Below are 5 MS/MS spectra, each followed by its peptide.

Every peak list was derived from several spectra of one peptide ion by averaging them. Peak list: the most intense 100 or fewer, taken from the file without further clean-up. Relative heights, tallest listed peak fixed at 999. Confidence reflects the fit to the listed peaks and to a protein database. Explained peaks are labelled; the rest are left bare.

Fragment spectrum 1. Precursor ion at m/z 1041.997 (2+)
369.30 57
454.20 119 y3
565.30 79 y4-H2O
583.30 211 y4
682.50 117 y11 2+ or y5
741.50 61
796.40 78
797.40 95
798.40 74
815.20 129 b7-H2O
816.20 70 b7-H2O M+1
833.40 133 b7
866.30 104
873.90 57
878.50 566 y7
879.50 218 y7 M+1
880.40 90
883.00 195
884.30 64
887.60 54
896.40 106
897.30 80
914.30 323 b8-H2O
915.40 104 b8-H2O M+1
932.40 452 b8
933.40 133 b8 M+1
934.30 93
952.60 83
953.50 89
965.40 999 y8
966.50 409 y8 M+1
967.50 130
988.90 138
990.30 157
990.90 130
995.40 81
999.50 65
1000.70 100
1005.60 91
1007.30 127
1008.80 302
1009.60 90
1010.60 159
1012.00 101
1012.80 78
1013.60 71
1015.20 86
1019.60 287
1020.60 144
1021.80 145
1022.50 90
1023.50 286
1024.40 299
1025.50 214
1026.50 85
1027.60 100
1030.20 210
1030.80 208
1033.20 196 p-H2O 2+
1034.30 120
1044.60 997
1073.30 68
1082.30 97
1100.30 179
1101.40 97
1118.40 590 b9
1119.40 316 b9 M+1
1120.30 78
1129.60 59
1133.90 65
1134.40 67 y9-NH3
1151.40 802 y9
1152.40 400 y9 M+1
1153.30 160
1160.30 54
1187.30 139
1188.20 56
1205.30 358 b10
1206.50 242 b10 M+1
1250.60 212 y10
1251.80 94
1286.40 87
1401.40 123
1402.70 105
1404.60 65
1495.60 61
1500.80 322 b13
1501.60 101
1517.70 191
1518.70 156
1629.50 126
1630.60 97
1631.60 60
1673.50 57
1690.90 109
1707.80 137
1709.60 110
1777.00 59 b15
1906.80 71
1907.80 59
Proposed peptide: STC(cam)LEELVWSPVVEFC(cam)K
Estimated probability: 99%
Mods: carbamidomethylation on C3 and carbamidomethylation on C16
Molecular formula: C93H143N21O29S2
Calculated monoisotopic mass: 2081.9802 Da
Bonds covered: 7 of 16
Residues whose order the peaks leave open: S1-L7, P11-V13, C16-K17

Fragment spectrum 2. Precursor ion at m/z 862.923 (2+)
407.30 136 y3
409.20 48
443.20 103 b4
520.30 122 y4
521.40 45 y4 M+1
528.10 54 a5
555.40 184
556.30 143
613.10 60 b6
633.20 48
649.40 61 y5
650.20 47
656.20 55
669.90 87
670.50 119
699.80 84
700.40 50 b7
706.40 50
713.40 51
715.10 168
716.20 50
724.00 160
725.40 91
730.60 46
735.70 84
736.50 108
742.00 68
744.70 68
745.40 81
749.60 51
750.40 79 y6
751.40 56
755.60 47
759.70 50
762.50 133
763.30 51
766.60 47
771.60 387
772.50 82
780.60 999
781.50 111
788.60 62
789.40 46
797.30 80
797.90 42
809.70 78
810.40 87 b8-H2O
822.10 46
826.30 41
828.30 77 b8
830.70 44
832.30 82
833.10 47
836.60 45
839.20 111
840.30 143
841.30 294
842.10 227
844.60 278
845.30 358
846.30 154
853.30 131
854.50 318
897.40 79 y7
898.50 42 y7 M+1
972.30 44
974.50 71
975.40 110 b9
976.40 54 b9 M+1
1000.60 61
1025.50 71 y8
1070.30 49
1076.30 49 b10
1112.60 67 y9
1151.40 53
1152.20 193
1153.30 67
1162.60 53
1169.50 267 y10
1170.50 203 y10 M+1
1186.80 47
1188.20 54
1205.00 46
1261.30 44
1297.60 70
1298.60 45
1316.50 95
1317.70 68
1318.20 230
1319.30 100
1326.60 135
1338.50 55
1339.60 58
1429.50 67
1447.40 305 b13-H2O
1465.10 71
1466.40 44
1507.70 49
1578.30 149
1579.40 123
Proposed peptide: Q(pyro)SEDLGSQFTEIFIK
Estimated probability: 99%
Mods: cyclisation to pyroglutamate on Q1
Molecular formula: C78H117N17O27
Calculated monoisotopic mass: 1723.8305 Da
Bonds covered: 9 of 14
Residues whose order the peaks leave open: Q1-D4, F13-K15

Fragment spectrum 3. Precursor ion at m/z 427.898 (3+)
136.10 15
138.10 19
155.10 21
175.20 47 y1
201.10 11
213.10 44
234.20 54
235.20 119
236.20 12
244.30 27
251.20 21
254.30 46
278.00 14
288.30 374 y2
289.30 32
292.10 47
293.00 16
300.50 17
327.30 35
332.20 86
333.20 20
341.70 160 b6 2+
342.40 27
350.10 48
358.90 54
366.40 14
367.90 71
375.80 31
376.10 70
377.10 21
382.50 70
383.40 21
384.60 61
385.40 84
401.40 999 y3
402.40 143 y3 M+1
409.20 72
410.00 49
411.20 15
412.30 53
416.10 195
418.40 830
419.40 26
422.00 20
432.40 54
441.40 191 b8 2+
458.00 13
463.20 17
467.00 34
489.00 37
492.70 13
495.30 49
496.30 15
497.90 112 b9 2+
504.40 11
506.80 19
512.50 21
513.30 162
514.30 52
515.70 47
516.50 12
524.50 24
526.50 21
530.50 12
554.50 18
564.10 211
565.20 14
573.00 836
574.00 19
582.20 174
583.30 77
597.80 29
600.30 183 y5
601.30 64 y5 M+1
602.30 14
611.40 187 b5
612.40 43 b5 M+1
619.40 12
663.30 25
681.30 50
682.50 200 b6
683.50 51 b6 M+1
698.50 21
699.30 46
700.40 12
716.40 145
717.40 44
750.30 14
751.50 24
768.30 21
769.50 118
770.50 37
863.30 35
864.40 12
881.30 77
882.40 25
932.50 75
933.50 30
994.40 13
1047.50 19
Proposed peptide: Q(pyro)LQEEAAQLIR
Estimated probability: 95%
Mods: cyclisation to pyroglutamate on Q1
Molecular formula: C55H92N16O19
Calculated monoisotopic mass: 1280.6725 Da
Bonds covered: 5 of 10
Residues whose order the peaks leave open: Q1-E5, A7-Q8

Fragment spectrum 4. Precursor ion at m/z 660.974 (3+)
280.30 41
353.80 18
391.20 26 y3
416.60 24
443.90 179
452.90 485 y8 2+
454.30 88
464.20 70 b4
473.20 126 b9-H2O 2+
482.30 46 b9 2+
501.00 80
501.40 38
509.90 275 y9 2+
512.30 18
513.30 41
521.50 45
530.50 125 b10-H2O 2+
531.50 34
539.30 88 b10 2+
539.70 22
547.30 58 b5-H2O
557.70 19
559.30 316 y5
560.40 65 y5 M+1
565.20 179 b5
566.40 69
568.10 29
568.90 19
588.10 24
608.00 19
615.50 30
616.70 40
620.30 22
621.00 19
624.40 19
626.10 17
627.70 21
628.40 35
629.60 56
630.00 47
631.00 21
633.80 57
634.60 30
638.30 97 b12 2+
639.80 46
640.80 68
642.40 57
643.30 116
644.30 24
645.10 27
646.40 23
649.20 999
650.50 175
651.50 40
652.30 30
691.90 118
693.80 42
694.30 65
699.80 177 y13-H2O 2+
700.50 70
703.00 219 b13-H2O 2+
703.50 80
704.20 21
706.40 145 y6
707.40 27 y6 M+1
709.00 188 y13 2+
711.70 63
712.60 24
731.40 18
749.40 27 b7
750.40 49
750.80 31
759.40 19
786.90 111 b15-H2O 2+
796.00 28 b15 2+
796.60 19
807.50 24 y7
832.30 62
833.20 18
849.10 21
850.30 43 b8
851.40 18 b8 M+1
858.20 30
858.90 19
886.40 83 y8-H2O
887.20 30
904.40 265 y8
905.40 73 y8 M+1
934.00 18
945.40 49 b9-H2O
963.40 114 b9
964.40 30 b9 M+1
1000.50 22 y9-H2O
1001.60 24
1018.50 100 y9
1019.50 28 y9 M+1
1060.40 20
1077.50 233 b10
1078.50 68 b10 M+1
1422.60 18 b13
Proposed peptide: Q(pyro)HSQTPSTLNPTM(ox)PASER
Estimated probability: 99%
Mods: cyclisation to pyroglutamate on Q1 and oxidation on M13
Molecular formula: C81H129N25O31S
Calculated monoisotopic mass: 1979.9007 Da
Bonds covered: 10 of 17
Residues whose order the peaks leave open: Q1-Q4, P6-S7, P14-A15, S16-R18

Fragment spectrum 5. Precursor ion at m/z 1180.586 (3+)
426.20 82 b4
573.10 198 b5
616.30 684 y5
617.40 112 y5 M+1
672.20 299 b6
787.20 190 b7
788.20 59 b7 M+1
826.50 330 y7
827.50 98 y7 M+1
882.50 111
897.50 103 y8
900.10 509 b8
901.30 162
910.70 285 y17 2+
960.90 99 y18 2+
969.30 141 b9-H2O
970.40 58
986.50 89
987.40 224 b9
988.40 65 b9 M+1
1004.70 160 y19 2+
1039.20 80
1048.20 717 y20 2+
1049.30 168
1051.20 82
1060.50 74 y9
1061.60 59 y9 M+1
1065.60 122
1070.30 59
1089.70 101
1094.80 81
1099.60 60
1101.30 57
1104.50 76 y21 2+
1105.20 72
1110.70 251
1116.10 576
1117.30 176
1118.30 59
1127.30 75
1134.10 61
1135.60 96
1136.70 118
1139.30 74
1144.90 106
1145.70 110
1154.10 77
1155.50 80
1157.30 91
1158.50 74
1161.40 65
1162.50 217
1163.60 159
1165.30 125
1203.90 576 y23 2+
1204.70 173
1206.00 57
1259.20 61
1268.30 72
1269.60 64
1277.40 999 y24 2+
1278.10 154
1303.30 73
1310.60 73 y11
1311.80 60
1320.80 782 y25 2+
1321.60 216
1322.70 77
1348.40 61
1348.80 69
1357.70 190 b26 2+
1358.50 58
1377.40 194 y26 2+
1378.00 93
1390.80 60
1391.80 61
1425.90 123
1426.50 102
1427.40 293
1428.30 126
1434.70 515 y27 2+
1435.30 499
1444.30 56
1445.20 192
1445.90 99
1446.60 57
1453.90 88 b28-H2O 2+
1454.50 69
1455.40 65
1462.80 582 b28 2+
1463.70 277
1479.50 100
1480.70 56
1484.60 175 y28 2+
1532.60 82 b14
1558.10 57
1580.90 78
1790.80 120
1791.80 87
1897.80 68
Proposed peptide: Q(pyro)QADFVDLSFPTISSTGPNGAIIHYAPIPETNR
Estimated probability: 99%
Mods: cyclisation to pyroglutamate on Q1
Molecular formula: C159H239N41O51
Calculated monoisotopic mass: 3538.7369 Da
Bonds covered: 17 of 32
Residues whose order the peaks leave open: Q1-D4, P11-T12, G17-I22, I23-H24, P27-I28, P29-R33

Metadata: Sampled organism(s): Rattus norvegicus. The technique used to fragment the peptides was CID. Fragment m/z values are accurate only to about 0.5.